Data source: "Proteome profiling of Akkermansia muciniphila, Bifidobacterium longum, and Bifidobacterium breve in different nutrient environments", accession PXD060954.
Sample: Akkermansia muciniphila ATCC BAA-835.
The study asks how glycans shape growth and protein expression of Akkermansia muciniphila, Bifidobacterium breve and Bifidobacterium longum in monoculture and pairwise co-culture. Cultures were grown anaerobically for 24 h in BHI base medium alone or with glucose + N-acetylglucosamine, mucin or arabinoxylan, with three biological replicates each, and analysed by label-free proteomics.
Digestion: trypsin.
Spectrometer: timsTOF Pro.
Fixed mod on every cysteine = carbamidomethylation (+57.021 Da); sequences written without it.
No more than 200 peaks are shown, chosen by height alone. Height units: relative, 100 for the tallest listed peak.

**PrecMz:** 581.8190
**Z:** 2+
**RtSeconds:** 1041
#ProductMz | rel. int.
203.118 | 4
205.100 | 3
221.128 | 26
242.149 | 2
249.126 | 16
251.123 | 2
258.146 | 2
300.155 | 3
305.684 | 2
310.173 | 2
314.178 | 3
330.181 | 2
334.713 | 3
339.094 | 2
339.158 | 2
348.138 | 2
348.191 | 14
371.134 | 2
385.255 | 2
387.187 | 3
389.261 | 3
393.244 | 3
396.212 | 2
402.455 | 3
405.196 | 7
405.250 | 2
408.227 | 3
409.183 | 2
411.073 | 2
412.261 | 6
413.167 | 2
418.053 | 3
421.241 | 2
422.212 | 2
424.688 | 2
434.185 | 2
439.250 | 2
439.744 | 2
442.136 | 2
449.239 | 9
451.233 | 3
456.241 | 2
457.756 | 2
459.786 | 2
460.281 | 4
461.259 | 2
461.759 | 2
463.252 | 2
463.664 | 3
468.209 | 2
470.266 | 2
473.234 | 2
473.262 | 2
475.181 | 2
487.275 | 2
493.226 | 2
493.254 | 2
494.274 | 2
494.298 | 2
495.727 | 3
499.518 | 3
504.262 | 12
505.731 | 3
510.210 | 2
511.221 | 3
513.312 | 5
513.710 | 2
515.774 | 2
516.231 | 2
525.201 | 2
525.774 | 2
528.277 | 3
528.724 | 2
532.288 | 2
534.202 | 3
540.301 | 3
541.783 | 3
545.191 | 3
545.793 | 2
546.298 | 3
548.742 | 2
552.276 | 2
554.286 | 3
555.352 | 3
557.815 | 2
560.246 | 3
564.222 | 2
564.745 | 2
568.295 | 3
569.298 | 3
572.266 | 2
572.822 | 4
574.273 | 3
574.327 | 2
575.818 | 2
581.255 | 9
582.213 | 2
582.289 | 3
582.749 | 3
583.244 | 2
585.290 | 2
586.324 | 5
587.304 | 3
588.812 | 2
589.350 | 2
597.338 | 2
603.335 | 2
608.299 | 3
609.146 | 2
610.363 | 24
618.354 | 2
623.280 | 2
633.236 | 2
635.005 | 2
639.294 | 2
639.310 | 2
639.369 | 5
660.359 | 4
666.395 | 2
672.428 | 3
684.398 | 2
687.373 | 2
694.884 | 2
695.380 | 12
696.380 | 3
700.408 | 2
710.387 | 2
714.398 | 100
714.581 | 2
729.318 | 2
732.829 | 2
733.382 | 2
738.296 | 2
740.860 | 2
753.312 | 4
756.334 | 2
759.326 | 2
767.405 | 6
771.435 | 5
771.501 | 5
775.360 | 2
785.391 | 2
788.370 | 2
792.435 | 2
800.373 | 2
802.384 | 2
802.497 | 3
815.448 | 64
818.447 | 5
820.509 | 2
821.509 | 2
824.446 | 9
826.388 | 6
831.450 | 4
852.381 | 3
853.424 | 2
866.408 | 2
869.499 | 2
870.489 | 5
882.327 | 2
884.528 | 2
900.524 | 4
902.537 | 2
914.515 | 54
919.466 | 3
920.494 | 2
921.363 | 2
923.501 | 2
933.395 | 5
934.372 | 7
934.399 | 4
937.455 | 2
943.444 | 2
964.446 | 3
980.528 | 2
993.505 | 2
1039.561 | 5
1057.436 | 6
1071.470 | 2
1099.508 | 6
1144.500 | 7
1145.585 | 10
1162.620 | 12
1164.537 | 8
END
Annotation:
405.196	y3
504.262	y4
714.398	y6
815.448	y7
408.227	y7++
914.515	y8
457.756	y8++
249.126	b2
348.191	b3
449.239	b4
546.298	b5
258.146	y2-H2O
387.187	y3-H2O
330.181	b3-H2O
528.277	b5-H2O
221.128	a2
421.241	a4
572.822	precursor-H2O++
439.250	int(PLVE)
568.295	int(PLVEE)
Best candidate: TFVTPLVEEK (0.65); or TFVTPIVEEK (0.30)
Measured neutral mass: 1161.623 Da